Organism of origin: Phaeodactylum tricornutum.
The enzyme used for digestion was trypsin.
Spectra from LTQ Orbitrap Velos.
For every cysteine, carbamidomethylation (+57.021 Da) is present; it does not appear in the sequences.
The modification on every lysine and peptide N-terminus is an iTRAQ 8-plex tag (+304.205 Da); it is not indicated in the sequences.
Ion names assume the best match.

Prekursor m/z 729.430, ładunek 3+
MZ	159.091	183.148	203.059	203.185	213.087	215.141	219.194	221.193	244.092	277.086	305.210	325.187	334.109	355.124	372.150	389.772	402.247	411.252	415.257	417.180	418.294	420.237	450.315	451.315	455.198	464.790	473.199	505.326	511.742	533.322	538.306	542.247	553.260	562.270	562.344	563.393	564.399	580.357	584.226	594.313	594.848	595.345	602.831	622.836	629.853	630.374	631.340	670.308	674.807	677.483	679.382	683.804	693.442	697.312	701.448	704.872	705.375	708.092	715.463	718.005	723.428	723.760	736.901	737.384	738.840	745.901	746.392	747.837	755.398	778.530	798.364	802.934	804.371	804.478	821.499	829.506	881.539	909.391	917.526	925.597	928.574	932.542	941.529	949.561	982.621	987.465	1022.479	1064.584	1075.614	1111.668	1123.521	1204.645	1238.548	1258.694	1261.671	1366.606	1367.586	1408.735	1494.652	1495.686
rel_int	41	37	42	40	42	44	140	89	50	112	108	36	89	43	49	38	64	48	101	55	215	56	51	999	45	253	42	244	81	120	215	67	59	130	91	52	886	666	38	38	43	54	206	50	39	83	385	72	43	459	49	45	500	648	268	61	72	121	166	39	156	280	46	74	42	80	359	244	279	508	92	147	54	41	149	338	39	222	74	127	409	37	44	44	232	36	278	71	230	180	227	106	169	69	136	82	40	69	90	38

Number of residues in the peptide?
Its length is 14 residues.

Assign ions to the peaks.
451.315  y1
564.399  y2
677.483  y3
778.530  y4
389.772  y4^2
925.597  y5
982.621  y6
1111.668  y7
1258.694  y8
629.853  y8^2
679.382  y9^2
418.294  b1
505.326  b2
715.463  b4
829.506  b5
928.574  b6
1075.614  b7
1204.645  b8
1261.671  b9
1408.735  b10
708.092  p-CH4SO^3
723.428  p-H2O^3
325.187  internal-PIN
305.210  tag ion
723.760  p-H2O^3 M+1

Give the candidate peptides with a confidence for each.
LSPINVM(+15.99)EGFTLLK
P(correct): 99%
Also possible: n/a

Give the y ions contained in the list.
y1, y2, y3, y4, y5, y6, y7, y8 and y9.